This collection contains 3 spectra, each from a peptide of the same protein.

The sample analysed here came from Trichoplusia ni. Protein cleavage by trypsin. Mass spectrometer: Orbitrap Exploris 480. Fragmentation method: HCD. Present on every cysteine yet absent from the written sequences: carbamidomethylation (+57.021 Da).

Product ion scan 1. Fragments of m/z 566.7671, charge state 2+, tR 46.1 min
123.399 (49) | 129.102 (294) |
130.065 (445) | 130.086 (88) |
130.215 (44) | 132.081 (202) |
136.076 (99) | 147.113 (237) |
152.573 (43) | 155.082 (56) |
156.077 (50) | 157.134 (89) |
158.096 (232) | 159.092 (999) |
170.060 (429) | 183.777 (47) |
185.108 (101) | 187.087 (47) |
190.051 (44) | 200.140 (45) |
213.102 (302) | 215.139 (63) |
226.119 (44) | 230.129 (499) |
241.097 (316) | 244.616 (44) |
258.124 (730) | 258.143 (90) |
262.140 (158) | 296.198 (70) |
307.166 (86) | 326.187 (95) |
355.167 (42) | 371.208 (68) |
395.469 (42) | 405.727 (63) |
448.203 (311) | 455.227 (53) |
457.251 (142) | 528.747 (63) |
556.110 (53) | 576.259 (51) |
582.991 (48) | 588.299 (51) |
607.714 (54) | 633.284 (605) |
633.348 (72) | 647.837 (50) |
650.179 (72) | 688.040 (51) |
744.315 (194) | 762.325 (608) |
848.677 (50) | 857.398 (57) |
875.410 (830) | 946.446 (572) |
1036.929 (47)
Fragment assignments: 159.092 -> imm W; 875.410 -> y8; 258.124 -> b2; 762.325 -> y7; 633.284 -> y6; 946.446 -> y9; 230.129 -> a2; 448.203 -> y4; 129.102 -> y1-H2O; 147.113 -> y1; 744.315 -> y7-H2O; 262.140 -> y2; 130.086 -> y1-NH3; 371.208 -> b3; 857.398 -> y8-H2O; 576.259 -> y5
Proposed peptides:
#1 WALEGQGEDK: firm

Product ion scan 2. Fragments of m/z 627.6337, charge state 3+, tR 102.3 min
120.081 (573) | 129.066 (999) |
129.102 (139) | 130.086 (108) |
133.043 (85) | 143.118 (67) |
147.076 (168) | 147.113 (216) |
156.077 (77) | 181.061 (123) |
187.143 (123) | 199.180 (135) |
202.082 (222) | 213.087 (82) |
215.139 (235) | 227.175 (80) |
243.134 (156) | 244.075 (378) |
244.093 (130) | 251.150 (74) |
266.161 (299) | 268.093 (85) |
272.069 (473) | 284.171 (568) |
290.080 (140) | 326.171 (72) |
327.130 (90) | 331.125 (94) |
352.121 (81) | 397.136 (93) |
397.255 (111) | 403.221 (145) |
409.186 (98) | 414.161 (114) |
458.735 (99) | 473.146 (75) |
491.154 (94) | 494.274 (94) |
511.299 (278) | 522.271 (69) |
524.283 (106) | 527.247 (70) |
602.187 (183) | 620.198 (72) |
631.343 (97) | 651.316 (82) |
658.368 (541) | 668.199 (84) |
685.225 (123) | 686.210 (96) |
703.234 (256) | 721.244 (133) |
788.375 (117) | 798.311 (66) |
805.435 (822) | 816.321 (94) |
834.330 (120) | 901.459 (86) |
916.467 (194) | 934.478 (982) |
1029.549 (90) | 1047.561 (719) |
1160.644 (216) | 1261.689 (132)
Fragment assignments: 934.478 -> y7; 805.435 -> y6; 1047.561 -> y8; 120.081 -> imm F; 284.171 -> y2; 658.368 -> y5; 272.069 -> b2-H2O; 266.161 -> y2-H2O; 511.299 -> y4; 703.234 -> b6-H2O; 215.139 -> TL internal; 202.082 -> SN internal; 147.113 -> y1; 1160.644 -> y9; 916.467 -> y7-H2O; 602.187 -> b5-H2O; 243.134 -> LE internal; 403.221 -> y6(2+); 290.080 -> b2; 129.102 -> y1-H2O; 199.180 -> LL-CO internal; 721.244 -> b6; 1261.689 -> y10; 244.093 -> NE internal; 187.143 -> TL-CO internal; 834.330 -> b7; 397.255 -> y3; 130.086 -> y1-NH3; 524.283 -> y8(2+); 458.735 -> y7-H2O(2+); 409.186 -> FFN internal; 491.154 -> b4; 816.321 -> b7-H2O; 331.125 -> SNE internal; 494.274 -> y4-NH3; 1029.549 -> y8-H2O; 133.043 -> imm C(cam); 227.175 -> LL internal; 473.146 -> b4-H2O; 251.150 -> IH internal; 620.198 -> b5; 522.271 -> FFNI internal
Proposed peptides:
#1 ECSNETLLEFFNIHK: firm

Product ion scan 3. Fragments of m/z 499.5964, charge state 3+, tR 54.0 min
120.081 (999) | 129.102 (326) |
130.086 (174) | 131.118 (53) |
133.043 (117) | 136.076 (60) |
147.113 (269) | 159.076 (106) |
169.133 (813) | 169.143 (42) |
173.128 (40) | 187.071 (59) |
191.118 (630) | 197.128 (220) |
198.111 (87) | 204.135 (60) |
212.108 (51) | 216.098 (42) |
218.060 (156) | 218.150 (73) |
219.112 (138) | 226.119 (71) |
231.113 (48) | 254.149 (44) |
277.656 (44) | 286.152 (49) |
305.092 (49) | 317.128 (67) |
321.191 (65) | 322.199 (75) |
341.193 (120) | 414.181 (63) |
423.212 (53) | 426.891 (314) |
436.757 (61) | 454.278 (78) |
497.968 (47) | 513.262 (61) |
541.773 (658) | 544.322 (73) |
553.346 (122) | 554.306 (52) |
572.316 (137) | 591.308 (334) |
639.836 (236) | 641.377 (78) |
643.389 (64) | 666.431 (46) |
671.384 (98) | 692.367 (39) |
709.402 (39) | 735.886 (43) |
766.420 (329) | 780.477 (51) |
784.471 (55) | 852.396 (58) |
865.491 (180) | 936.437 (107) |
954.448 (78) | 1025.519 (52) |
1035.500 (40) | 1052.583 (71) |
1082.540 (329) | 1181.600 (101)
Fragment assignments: 120.081 -> imm F; 169.133 -> PV-CO internal; 541.773 -> y10(2+); 191.118 -> a2; 591.308 -> y11(2+); 766.420 -> y7; 1082.540 -> y10; 129.102 -> y1-H2O; 426.891 -> y12(3+); 147.113 -> y1; 639.836 -> y12(2+); 197.128 -> PV internal; 865.491 -> y8; 130.086 -> y1-NH3; 218.060 -> GC internal; 219.112 -> b2; 133.043 -> imm C(cam); 1181.600 -> y11; 218.150 -> y2; 317.128 -> VGC internal; 414.181 -> PVGC internal; 513.262 -> y9(2+); 136.076 -> imm Y; 1025.519 -> y9; 254.149 -> PVG internal; 709.402 -> y6; 692.367 -> y6-NH3
Proposed peptides:
#1 AFPVGCVGYRTAAK: firm

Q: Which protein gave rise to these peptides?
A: Protein virilizer (LOC113498227, A0A7E5W057).